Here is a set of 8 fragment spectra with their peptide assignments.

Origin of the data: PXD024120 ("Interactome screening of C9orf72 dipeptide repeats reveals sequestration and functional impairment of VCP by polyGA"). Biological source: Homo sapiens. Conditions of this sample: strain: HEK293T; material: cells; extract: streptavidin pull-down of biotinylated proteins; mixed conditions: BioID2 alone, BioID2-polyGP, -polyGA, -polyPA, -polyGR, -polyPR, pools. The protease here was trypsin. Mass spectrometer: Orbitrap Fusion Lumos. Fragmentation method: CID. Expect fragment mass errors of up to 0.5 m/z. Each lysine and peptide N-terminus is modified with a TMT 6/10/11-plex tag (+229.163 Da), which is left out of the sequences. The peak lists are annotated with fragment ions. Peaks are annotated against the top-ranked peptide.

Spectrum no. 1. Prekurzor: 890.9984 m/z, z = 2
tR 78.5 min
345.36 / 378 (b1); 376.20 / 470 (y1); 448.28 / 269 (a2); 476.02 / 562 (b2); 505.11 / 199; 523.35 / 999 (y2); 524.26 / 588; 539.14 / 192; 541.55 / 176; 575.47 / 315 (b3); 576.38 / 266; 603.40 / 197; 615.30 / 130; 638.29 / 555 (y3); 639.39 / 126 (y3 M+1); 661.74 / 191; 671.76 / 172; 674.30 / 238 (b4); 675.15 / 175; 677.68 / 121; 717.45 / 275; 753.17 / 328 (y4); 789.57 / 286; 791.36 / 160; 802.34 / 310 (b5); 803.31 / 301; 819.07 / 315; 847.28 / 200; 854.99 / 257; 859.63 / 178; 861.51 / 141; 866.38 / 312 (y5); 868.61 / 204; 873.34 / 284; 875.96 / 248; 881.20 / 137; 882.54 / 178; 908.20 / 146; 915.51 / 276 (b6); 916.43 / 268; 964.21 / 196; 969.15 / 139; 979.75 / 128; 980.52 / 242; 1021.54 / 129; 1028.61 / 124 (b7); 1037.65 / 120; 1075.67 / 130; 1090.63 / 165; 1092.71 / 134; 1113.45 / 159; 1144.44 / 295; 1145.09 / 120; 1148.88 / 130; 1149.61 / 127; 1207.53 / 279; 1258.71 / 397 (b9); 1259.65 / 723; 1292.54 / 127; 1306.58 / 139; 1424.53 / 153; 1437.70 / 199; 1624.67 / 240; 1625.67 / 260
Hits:
1. DMVVQLIDDFK (prob. 99%)

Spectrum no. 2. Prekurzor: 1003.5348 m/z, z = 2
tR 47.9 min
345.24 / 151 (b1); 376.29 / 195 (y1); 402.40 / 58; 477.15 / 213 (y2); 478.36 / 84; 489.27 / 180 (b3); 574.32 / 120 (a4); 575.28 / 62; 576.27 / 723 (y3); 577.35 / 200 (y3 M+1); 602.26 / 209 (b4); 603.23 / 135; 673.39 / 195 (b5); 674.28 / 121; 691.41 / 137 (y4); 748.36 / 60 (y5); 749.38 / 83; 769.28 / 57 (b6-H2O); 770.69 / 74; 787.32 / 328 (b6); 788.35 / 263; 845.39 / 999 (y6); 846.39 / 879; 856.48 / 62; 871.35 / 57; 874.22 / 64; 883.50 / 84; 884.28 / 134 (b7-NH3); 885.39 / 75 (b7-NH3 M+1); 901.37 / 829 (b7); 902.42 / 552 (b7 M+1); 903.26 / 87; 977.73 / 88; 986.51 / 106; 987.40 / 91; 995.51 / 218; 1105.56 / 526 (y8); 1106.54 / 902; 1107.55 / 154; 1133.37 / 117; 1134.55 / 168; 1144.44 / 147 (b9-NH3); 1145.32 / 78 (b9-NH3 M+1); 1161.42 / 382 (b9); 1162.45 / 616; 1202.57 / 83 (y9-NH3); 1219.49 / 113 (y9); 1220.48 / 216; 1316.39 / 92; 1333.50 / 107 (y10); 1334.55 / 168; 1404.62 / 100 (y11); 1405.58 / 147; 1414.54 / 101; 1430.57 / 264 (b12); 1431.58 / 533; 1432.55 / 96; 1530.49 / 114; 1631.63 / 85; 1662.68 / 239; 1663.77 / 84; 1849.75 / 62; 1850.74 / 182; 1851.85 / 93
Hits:
1. DGSLANNPYPGDVTK (prob. 99%)

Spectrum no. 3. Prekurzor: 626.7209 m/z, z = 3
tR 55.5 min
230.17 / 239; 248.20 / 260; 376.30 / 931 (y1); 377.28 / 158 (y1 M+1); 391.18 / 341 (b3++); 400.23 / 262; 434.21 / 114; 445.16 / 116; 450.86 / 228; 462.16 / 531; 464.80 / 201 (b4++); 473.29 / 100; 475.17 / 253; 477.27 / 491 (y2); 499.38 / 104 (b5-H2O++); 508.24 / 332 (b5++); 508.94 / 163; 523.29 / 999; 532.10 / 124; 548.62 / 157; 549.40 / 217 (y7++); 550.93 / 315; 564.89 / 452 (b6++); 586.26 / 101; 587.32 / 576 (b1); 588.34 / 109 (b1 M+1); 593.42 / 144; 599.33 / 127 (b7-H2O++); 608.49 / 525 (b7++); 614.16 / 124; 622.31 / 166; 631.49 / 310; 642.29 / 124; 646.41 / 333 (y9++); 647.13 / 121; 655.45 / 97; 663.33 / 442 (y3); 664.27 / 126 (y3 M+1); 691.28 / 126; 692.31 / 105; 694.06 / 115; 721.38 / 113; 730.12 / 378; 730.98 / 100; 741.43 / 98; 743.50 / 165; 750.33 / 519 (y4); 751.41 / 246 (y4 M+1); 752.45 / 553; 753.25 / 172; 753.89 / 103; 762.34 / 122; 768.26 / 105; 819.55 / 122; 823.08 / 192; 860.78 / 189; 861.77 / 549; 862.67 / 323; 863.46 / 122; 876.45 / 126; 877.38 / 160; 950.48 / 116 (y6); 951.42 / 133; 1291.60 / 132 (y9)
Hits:
1. KPPFSLSWTK (prob. 99%)

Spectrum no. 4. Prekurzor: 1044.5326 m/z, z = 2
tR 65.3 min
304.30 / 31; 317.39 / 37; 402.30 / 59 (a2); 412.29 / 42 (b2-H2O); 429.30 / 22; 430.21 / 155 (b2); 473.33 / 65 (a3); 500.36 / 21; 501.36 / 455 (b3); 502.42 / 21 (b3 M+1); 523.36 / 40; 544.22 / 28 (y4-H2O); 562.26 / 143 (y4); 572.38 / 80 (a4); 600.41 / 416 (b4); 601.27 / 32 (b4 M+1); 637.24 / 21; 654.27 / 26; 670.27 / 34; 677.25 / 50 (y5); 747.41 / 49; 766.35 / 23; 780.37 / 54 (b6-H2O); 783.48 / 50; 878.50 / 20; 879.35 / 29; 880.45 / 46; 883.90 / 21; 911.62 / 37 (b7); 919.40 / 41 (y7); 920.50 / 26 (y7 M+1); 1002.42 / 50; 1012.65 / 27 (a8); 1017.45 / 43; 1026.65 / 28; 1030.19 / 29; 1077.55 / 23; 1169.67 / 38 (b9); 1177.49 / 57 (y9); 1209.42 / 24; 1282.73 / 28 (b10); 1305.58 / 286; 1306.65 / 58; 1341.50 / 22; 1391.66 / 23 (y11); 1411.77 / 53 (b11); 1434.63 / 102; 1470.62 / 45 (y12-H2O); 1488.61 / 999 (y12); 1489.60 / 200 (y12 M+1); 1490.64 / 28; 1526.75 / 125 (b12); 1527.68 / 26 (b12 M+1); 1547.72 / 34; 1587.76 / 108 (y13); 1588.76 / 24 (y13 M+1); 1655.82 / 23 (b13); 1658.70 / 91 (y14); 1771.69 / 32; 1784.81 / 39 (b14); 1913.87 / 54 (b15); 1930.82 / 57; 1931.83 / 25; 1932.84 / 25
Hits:
1. SLAVPTIEELEDEEER (prob. 99%)

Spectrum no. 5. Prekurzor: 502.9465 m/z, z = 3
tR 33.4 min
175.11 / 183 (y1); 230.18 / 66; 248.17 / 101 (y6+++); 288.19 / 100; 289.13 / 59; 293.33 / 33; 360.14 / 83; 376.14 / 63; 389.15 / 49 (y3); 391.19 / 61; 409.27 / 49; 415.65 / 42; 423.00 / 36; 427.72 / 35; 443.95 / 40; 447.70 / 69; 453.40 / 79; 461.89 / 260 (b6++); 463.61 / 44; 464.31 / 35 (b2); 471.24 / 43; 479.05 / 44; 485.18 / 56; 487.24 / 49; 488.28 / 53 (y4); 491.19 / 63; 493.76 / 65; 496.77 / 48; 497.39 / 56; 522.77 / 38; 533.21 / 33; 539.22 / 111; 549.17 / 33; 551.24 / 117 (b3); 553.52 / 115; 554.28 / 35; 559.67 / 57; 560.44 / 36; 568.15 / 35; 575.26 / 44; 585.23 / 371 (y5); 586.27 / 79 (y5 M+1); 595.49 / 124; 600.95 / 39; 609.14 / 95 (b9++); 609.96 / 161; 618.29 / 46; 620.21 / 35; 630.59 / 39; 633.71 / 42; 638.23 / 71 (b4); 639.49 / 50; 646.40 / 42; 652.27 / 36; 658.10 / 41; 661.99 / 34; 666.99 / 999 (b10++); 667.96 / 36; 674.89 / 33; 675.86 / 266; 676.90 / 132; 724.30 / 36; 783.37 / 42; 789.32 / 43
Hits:
1. SFSSQRPVVDR (prob. 99%)

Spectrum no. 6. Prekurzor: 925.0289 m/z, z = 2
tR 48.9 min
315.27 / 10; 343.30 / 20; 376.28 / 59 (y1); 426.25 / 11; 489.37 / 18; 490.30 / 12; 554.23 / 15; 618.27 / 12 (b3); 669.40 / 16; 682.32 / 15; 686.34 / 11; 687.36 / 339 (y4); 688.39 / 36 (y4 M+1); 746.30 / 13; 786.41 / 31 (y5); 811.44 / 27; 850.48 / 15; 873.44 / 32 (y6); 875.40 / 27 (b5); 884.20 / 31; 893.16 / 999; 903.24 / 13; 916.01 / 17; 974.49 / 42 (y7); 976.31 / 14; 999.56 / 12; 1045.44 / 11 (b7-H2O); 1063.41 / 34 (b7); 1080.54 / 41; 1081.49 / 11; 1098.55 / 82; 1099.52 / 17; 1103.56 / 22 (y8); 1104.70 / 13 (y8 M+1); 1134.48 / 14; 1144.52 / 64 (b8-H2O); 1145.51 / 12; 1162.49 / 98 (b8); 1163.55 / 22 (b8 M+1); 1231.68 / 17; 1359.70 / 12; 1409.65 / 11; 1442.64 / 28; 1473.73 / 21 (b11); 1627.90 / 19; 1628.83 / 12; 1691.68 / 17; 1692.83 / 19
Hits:
1. IM[+15.9949]QQETSVPTLK (prob. 99%)

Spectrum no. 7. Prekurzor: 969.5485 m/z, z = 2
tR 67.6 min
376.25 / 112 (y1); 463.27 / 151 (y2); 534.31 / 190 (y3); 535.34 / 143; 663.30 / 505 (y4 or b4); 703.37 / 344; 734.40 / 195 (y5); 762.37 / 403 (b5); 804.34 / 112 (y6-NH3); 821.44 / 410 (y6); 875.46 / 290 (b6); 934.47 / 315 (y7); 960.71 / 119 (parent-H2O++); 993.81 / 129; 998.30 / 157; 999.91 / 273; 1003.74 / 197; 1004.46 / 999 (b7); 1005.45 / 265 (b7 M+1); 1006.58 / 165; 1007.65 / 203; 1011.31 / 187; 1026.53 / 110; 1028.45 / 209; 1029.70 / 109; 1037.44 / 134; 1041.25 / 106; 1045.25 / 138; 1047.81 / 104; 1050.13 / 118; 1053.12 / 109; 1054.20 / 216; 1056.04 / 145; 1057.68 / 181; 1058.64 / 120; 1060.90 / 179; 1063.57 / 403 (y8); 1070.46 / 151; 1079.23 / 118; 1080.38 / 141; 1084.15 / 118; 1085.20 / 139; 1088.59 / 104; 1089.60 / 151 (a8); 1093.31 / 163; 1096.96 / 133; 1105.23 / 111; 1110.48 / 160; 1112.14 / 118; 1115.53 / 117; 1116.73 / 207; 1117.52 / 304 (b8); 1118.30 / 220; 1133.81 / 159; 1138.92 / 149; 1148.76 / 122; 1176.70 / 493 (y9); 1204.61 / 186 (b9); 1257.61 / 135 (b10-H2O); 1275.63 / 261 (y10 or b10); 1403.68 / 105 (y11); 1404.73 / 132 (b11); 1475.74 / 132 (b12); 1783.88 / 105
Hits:
1. SFAQVLELSAEASK (prob. 99%)

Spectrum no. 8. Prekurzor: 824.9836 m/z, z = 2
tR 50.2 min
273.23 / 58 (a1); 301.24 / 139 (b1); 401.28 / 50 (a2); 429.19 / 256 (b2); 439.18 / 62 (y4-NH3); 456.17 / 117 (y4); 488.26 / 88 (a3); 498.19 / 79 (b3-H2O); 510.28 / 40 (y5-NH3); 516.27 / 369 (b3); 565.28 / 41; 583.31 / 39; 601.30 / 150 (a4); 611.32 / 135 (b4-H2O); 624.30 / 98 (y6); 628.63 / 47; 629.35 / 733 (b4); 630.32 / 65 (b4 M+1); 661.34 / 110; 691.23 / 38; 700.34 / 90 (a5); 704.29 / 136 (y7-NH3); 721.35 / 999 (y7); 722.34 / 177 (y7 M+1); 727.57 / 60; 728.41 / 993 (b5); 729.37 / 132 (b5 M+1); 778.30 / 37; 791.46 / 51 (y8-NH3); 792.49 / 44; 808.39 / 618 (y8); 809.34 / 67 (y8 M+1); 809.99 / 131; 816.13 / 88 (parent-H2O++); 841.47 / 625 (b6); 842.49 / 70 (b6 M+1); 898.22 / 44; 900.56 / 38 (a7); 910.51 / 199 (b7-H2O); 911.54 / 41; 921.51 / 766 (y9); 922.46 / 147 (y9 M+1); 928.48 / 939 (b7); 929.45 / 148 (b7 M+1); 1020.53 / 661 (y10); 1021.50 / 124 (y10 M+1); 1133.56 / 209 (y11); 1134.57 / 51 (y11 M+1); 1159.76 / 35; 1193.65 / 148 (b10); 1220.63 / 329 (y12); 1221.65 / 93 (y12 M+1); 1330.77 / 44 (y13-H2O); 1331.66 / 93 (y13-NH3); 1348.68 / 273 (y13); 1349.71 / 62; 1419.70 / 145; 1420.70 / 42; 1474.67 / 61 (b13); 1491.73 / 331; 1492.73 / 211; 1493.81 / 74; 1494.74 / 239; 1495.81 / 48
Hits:
1. AQSLVISPPAPSPR (prob. 99%)